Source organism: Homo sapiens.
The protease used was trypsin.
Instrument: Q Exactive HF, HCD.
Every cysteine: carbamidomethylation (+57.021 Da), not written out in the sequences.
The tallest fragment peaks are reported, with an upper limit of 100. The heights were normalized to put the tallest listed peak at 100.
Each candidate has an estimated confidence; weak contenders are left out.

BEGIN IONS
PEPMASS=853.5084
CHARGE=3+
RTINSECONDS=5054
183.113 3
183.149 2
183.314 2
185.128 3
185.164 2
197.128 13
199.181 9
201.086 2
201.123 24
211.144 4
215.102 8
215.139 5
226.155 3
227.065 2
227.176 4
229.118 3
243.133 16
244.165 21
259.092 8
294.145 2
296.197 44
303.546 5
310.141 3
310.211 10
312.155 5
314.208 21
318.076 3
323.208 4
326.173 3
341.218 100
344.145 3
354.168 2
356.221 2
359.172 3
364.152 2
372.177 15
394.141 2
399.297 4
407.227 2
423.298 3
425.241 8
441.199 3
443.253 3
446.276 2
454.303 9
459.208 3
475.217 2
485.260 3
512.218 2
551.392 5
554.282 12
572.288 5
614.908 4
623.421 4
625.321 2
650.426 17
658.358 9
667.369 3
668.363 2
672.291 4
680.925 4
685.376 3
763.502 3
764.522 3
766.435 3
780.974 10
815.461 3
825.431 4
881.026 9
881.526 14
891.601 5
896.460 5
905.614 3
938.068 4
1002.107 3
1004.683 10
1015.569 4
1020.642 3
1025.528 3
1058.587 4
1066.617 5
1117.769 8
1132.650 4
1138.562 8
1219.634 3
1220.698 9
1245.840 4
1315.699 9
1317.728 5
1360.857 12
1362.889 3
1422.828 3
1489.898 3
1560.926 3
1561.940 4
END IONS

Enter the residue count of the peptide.
Residue count: 23.

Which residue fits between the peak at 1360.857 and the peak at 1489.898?
Difference 129.041, in line with glutamate (E) (residue mass 129.043).

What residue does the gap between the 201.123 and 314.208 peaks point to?
With a residue mass of 113.084, leucine or isoleucine (L/I) matches the gap of 113.085.

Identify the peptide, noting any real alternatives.
LSLLEELSLAEN[+0.9840]QLLKLPVLPPK - 98%

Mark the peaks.
b2-H2O = 183.113 | internal-LP-CO = 183.149 | internal-LA = 185.128 | internal-PV = 197.128 | internal-LL-CO = 199.181 | internal-AE = 201.086 | b2 = 201.123 | internal-LP = 211.144 | internal-LE-CO = 215.139 | y2-H2O = 226.155 | internal-LL = 227.176 | internal-LE = 243.133 | y2 = 244.165 | internal-EE = 259.092 | b3-H2O = 296.197 | internal-LPV = 310.211 | b3 = 314.208 | y3-H2O = 323.208 | y3 = 341.218 | internal-LEE-H2O = 354.168 | internal-LEE = 372.177 | internal-LPVL = 423.298 | internal-SLLE = 443.253 | y4 = 454.303 | internal-EELS = 459.208 | internal-LLEE = 485.260 | y11-NH3 2+ = 614.908 | y11 2+ = 623.421 | y6 = 650.426 | b6-H2O = 667.369 | y12 2+ = 680.925 | b6 = 685.376 | y7 = 763.502 | y14 2+ = 780.974 | y16 2+ = 881.026 | y16 2+ M+1 = 881.526 | y8 = 891.601 | y18 2+ = 1002.107 | y9 = 1004.683 | y19 2+ = 1066.617 | y10 = 1117.769 | y11 = 1245.840 | y12 = 1360.857 | y13 = 1489.898 | y14 = 1560.926 | y14 M+1 = 1561.940

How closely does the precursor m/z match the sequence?
Theoretical m/z 853.5067; mass error +2.0 ppm.

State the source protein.
Mimecan (OGN, P20774), residues 166 to 188.